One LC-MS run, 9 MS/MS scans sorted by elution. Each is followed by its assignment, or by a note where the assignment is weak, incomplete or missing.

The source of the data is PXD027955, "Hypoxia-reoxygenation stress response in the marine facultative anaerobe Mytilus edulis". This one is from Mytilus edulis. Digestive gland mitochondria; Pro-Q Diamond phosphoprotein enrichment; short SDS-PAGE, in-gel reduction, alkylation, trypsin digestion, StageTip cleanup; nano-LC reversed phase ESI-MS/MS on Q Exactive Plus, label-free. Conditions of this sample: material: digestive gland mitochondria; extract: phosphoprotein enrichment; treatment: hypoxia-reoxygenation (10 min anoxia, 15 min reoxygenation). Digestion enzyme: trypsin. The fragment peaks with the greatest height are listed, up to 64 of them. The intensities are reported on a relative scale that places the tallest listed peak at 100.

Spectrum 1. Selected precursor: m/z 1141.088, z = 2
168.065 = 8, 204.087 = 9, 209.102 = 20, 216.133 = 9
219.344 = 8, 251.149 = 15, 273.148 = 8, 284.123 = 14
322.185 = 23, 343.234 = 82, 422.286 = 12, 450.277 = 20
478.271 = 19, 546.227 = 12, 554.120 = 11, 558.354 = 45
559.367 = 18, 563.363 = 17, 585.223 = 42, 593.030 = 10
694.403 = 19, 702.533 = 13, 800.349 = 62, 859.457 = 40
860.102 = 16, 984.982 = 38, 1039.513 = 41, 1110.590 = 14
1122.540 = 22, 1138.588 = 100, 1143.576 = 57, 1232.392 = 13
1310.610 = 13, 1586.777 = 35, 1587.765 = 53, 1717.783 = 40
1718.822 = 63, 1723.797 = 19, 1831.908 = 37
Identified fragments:
209.102 internal AH
216.133 internal SK
251.149 internal HL
284.123 internal PAD
322.185 internal AHL
343.234 y3
422.286 a4
450.277 b4
558.354 y5
563.363 b5
585.223 internal PADWD
694.403 b6
859.457 y7
1039.513 b9
1110.590 a10
1138.588 b10
1586.777 y14
1717.783 y15
Rank 1: LKAHLMSEEVPADWDSKPVK isolated at M+1 - 0.90
Chemical formula: C102H162N26O31S
Calculated mass: 2279.1620 Da
Matched intensity: 54%
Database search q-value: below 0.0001
Residues whose order the peaks leave open: L1-H4, S7-E9, P11-D13, W14-D15, S16-K17, P18-K20

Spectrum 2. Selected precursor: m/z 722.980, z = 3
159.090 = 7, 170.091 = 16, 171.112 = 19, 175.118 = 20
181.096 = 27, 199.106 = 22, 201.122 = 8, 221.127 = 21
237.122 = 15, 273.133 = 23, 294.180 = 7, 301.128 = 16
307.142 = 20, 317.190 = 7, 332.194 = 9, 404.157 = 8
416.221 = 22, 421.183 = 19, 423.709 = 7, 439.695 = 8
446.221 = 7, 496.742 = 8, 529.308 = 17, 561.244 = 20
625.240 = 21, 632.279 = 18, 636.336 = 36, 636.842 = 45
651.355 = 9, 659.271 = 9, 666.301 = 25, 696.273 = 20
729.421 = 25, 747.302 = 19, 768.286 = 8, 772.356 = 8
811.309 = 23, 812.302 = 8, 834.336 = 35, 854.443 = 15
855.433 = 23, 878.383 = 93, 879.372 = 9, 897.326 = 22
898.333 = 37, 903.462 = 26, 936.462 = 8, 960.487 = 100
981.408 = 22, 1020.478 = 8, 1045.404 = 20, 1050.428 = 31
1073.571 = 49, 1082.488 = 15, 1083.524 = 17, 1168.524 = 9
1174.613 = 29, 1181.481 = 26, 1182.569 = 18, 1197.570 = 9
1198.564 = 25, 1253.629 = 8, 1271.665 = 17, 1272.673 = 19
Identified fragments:
273.133 a2
301.128 b2
307.142 y2
404.157 y3-NH3
421.183 y3
561.244 y5-CH4SO
625.240 y5
632.279 y6-CH4SO
659.271 b5
696.273 y6
747.302 y7-CH4SO
772.356 b6
811.309 y7
834.336 y8-CH4SO
898.333 y8
981.408 y9-CH4SO
1020.478 b8
1045.404 y9
Rank 1: HYKDDLTFTFSDAGM[+15.9949]NC[+57.0215]K isolated at M+1 - 0.99
Chemical formula: C93H136N24O32S2
Calculated mass: 2164.9194 Da
Matched intensity: 26%
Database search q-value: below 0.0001
Residues whose order the peaks leave open: H1-Y2, K3-D5, T7-F8, G14-M15, C17-K18

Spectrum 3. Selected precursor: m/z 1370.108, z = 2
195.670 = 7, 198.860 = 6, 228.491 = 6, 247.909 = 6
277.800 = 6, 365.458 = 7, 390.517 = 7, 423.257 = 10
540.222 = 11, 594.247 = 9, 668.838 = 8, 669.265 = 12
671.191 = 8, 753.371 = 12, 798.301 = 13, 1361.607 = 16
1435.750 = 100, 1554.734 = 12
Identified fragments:
423.257 y3
540.222 b4
669.265 b5
753.371 y6
798.301 b6
1554.734 y13
Rank 1: C[+57.0215]EIHEEWAEGKEDMLQSQDYLK isolated at M+1 - 0.90
Chemical formula: C117H176N30O42S2
Calculated mass: 2737.2000 Da
Matched intensity: 28%
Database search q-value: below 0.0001
Residues whose order the peaks leave open: C1-H4, W7-E9, G10-Q16, S17-D19, Y20-K22

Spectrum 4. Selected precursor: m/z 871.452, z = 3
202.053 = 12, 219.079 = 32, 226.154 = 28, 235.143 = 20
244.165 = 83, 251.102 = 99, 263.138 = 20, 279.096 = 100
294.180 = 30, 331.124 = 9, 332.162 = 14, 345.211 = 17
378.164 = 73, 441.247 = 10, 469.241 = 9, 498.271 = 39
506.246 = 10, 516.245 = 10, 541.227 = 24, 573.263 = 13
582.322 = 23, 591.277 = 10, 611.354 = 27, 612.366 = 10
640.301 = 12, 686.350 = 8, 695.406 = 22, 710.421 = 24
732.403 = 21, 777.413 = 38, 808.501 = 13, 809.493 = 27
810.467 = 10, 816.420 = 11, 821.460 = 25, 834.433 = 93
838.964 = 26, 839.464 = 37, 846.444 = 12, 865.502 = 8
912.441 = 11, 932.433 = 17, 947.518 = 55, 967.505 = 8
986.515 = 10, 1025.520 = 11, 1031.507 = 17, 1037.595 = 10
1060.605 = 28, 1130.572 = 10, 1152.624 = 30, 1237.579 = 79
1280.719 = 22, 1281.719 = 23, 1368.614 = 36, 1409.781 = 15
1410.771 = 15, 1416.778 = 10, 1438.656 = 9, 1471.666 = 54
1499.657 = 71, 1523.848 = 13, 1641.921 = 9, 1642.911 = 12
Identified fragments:
226.154 y2-H2O
235.143 internal YV-CO
244.165 y2
251.102 a2
263.138 internal YV
279.096 b2
331.124 internal SQD
345.211 y3
378.164 b3
469.241 internal QDPK
541.227 b4
582.322 internal PKDQL
640.301 b5
695.406 internal PKDQLL
777.413 y7
816.420 y8-H2O
821.460 y15++
834.433 y8
947.518 y9
986.515 y18++
1060.605 y10
1416.778 y13
1438.656 b12
1641.921 y15
1642.911 y15 13C
Rank 1: DYVYVSQDPKDQLLLGPTYATPK isolated at M+1 - 0.99
Chemical formula: C120H183N27O38
Calculated mass: 2610.3217 Da
Matched intensity: 50%
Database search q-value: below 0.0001
Residues whose order the peaks leave open: D1-Y2, S6-D8, P9-K10, D11-Q12, P17-A20, P22-K23

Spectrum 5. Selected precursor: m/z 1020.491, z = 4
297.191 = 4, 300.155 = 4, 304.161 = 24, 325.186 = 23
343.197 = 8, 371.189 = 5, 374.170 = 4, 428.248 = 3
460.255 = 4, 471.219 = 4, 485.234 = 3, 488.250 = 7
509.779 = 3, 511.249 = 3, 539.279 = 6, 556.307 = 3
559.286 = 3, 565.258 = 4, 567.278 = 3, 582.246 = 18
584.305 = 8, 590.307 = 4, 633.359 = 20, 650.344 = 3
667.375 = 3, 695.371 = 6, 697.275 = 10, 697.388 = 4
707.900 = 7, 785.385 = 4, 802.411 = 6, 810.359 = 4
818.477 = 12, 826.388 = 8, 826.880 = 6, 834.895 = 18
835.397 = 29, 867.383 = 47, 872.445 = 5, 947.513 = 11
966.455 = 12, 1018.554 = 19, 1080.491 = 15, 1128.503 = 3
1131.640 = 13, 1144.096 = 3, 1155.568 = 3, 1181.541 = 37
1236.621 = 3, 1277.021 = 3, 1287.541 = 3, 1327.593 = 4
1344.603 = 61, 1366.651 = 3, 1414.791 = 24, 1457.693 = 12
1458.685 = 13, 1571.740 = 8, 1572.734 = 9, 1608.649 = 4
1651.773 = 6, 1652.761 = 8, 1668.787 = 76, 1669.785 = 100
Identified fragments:
343.197 a4
371.189 b4
509.779 y9++
633.359 y5
707.900 y13++
818.477 y7
947.513 y8
1018.554 y9
1131.640 y10
1181.541 b33+++
1236.621 y22++
1414.791 y13
Rank 1: IAEGQVIMNC[+57.0215]C[+57.0215]TGGDWGEEEKADIPSVIAEGKPFEIK isolated at M+1 - 0.80; alternatively IAEGQ[+0.9840]VIMNC[+57.0215]C[+57.0215]TGGDWGEEEKADIPSVIAEGKPFEIK - 0.05
The 1 Da shift has two readings: isotope or deamidation.

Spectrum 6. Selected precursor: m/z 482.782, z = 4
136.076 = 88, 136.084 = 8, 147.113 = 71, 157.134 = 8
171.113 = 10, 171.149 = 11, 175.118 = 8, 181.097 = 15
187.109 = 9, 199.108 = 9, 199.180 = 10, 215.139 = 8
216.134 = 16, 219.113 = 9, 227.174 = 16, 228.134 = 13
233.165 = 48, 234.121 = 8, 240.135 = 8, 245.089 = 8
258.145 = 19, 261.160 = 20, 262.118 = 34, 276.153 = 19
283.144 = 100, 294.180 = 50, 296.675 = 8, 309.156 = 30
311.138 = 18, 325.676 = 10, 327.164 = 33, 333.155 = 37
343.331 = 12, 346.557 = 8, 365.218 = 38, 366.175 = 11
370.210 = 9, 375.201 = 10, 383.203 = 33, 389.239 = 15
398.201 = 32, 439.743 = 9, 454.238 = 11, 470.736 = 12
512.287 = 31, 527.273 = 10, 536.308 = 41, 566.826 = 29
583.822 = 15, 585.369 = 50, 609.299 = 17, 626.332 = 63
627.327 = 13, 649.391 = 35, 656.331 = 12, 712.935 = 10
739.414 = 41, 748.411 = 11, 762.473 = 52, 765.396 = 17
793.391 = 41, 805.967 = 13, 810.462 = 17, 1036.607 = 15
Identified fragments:
147.113 y1
233.165 a2
258.145 y2-H2O
261.160 b2
262.118 internal FGG
276.153 y2
375.201 b4
389.239 y3
527.273 b9++
536.308 y4
583.822 b10++
649.391 y5
712.935 y11++
762.473 y6
805.967 y13++
Rank 1: IFGGEIK[+57.0215]NHILLFLEK - 0.50; alternatively IFGGEIKNH[+57.0215]ILLFLEK - 0.20
The doubt is over which residue is modified.

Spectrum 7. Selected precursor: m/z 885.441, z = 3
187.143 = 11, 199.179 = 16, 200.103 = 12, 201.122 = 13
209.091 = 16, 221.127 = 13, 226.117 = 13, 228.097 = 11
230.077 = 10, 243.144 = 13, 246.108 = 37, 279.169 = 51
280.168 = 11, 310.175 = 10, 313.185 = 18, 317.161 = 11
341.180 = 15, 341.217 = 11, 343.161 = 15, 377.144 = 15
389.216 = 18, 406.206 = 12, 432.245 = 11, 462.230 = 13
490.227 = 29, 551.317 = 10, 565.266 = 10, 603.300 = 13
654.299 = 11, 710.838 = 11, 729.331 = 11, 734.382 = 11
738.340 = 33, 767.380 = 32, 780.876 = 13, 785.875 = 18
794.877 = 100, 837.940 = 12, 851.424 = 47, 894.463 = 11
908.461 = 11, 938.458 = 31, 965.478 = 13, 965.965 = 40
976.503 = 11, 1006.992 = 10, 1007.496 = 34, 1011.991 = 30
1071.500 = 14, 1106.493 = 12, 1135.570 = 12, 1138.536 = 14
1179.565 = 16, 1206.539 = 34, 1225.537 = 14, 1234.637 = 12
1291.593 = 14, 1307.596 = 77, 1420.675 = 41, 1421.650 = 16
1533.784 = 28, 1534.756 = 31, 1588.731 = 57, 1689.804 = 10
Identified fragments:
226.117 b2-NH3
243.144 b2
279.169 y2
406.206 b3
729.331 b12-H2O++
738.340 b12++
785.875 b13-H2O++
794.877 b13++
851.424 b14++
965.478 b16++
1006.992 b17-H2O++
1007.496 b17-NH3++
1179.565 b21-NH3++
1291.593 b10
Rank 1: NKYDEEIRENPSLIIDTEGGTFL isolated at M+1 - 0.90
Chemical formula: C116H181N29O42
Calculated mass: 2652.2919 Da
Matched intensity: 29%
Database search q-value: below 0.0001
Residues whose order the peaks leave open: N1-K2, D4-N10, P11-S12, I15-D16, T17-T21, F22-L23

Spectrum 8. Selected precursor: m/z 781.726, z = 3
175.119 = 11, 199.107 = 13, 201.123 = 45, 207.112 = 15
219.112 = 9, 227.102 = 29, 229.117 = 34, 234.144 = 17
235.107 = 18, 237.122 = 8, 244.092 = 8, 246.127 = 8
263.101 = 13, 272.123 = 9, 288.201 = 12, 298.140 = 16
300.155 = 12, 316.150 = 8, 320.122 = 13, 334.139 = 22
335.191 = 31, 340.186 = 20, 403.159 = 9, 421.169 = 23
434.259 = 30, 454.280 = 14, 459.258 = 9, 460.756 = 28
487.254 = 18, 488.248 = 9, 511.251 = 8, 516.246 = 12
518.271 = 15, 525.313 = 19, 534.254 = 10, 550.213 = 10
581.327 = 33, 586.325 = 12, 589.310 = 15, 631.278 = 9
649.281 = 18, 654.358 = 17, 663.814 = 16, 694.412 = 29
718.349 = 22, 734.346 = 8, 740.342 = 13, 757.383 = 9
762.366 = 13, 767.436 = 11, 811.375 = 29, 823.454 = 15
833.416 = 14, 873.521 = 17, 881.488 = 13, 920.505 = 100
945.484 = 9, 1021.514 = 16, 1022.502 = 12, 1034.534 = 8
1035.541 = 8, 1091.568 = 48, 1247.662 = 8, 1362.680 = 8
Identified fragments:
199.107 internal PE-CO
201.123 a2
207.112 internal SF-CO
219.112 internal FA
227.102 internal PE
229.117 b2
234.144 y2
235.107 internal SF
263.101 internal FD
272.123 internal DGV
298.140 b3-H2O
300.155 internal ADI
316.150 b3
320.122 internal FDG
334.139 internal FAD
335.191 y3
340.186 internal PEL
421.169 internal SFAD
434.259 y4
460.756 y8++
487.254 internal PELF
516.246 b5-H2O
534.254 b5
581.327 y5
586.325 internal PELFV
649.281 b6
694.412 y6
762.366 b7
823.454 y7
920.505 y8
1091.568 y10
1247.662 y12
1362.680 y13
Rank 1: VESFADIAFDGVGNPELFVTSK isolated at M+1 - 0.99
Chemical formula: C107H160N24O35
Calculated mass: 2341.1478 Da
Matched intensity: 65%
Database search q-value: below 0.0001
Residues whose order the peaks leave open: V1-E2, F4-A5, A8-F9, G11-V12, G13-N14, S21-K22

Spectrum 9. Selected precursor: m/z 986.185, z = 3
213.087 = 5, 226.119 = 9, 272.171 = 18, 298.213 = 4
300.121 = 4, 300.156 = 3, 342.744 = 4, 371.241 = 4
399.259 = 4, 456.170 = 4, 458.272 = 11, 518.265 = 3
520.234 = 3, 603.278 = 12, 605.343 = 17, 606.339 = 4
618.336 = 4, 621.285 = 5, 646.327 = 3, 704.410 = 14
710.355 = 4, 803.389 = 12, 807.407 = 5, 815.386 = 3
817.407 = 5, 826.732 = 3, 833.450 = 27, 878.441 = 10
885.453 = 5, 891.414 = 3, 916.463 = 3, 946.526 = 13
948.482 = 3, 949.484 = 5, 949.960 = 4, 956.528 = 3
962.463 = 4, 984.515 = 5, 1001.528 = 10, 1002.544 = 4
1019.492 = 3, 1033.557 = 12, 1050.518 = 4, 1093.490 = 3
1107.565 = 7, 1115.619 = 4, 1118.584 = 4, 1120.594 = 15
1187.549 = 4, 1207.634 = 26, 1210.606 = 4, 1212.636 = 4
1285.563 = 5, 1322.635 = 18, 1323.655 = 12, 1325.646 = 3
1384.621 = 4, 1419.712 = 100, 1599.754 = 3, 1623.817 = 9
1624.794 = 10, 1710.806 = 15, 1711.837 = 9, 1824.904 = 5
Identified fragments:
213.087 internal PD
272.171 y2
298.213 b3
300.121 internal PDS
300.156 internal TPT
371.241 y3
399.259 b4
458.272 y4
605.343 y5
621.285 internal PTSYAT
704.410 y6
710.355 y13++
803.389 y15-H2O++
833.450 y7
946.526 y8
1001.528 b10-H2O
1033.557 y9
1120.594 y10
1207.634 y11
1322.635 y12
1419.712 y13
1623.817 y15
1710.806 y16
Rank 1: VVVTPTSYATILSGFPDSSSIEVFSVPR isolated at M+1 - 0.99
Chemical formula: C135H211N31O43
Calculated mass: 2954.5277 Da
Matched intensity: 64%
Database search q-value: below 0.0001
Residues whose order the peaks leave open: P5-L12, G14-F15, P27-R28